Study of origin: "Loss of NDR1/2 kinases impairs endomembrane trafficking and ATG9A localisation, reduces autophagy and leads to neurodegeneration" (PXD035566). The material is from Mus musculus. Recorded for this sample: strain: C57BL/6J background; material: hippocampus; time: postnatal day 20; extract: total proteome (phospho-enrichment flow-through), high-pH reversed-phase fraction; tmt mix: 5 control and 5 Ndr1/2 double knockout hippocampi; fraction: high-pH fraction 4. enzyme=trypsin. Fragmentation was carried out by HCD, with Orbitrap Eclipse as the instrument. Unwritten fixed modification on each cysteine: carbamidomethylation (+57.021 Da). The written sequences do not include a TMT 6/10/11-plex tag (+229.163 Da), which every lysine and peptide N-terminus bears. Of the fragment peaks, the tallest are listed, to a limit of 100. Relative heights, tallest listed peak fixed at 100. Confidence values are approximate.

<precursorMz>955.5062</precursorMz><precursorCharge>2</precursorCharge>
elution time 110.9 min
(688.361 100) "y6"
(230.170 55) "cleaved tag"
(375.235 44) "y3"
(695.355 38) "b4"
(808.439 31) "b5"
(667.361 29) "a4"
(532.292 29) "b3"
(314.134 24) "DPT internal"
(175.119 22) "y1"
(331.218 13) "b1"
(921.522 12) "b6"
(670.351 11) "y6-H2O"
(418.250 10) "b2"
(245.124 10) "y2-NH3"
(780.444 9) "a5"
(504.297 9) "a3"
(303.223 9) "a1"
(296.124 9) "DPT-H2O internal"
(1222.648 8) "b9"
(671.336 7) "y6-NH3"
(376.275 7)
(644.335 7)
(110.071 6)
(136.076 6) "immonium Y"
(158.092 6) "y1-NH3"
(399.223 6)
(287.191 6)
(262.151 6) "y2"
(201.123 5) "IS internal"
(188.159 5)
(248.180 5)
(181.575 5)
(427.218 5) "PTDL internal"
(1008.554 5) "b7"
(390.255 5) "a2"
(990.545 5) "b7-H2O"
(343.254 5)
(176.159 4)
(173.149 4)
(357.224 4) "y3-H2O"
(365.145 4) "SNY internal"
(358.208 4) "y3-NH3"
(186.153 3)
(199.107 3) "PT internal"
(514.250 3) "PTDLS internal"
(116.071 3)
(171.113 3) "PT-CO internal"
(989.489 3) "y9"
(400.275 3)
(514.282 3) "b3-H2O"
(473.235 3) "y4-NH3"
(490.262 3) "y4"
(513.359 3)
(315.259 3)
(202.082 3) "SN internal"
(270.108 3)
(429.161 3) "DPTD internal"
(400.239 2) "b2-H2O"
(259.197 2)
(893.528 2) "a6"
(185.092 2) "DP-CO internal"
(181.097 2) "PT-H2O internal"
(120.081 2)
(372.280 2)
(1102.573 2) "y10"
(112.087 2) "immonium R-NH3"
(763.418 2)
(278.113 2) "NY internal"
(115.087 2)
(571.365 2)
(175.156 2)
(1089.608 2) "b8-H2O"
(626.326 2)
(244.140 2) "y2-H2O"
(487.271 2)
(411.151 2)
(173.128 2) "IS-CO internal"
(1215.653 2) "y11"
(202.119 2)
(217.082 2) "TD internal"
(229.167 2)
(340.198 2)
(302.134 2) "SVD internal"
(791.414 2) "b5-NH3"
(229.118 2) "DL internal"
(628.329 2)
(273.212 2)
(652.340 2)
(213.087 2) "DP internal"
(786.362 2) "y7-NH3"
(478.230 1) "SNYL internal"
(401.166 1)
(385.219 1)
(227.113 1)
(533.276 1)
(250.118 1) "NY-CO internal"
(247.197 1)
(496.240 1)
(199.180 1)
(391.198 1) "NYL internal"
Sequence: TSNYLISVDPTDLSR [near certain]
Modified residues: only the fixed ones
Formula: C80[13C]4H137N20[15N]O29
Theoretical neutral mass: 1908.9996 Da
Precursor error: -0.9 ppm
Matched intensity: 83%
Backbone bonds with an ion: 12 of 14
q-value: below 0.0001
Measured neutral mass: 1908.998 Da
Order taken from the database: V8-D9, P10-T11